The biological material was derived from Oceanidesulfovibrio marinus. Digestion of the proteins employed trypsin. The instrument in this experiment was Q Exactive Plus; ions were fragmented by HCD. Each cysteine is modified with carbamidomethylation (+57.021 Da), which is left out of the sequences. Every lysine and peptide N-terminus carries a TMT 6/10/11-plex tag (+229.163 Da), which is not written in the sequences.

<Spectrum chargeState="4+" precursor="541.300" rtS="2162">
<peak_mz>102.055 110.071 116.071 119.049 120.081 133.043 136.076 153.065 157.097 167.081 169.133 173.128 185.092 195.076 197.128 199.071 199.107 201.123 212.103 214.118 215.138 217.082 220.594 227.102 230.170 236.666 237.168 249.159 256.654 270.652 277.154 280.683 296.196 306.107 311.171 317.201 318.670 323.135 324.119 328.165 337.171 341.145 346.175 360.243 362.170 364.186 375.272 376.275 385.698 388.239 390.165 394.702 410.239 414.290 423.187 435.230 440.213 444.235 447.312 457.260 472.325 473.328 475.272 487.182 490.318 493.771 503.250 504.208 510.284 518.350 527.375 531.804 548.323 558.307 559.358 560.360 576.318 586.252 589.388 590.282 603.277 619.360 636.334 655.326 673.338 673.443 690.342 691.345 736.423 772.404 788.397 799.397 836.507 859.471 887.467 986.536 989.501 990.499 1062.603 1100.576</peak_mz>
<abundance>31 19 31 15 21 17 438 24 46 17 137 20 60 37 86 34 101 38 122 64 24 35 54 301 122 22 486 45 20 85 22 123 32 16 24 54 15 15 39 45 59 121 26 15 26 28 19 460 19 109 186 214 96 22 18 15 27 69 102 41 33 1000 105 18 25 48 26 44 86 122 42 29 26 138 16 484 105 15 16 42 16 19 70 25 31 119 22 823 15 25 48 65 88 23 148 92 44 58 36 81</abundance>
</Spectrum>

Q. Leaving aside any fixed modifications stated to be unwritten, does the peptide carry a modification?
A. No modifications to list.

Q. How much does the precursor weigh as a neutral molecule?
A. M = (m/z − 1.00728) × 4 = 2161.171 Da.

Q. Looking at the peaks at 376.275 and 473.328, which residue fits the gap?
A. The match is proline (P): gap 97.053, residue mass 97.053.

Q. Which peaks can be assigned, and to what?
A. 376.28 [y1+ +K] | 473.33 [y2+ +P] | 237.17 [y2++] | 560.36 [y3+ +S] | 280.68 [y3++] | 673.44 [y4+ +I] | 836.51 [y5+ +Y] | 1062.60 [y7+ +PE] | 531.80 [y7++] | 736.42 [y11++] | 317.20 [b1+ +S] | 388.24 [b2+ +A] | 475.27 [b3+ +S] | 576.32 [b4+ +T] | 691.35 [b5+ +D] | 788.40 [b6+ +P] | 887.47 [b7+ +V] | 986.54 [b8+ +V] | 1100.58 [b9+ +N] | 457.26 [b3-H2O+] | 558.31 [b4-H2O+] | 673.34 [b5-H2O+] | 360.24 [a2+] | 548.32 [a4+] | 859.47 [a7+] | 157.10 [int SP-CO] | 167.08 [int SP-H2O] | 169.13 [int PV-CO] | 173.13 [int IS-CO] | 185.09 [int SP] | 197.13 [int PV] | 199.07 [int TD-H2O] | 199.11 [int PE-CO] | 201.12 [int IS] | 212.10 [int NP] | 214.12 [int VN] | 217.08 [int TD] | 227.10 [int PE] | 249.16 [int YI-CO] | 277.15 [int YI] | 296.20 [int PVV] | 311.17 [int VNP] | 323.14 [int NPE-H2O] | 341.15 [int NPE] | 346.18 [int YIS-H2O] | 364.19 [int YIS] | 390.17 [int PEY] | 410.24 [int PVVN] | 440.21 [int VNPE] | 503.25 [int PEYI] | 504.21 [int NPEY] | 590.28 [int PEYIS] | 636.33 [int PVVNPE] | 102.06 [imm(E)] | 136.08 [imm(Y)] | 230.17 [tag ion]

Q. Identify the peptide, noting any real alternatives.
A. SASTDPVVNPEYISPK (0.99)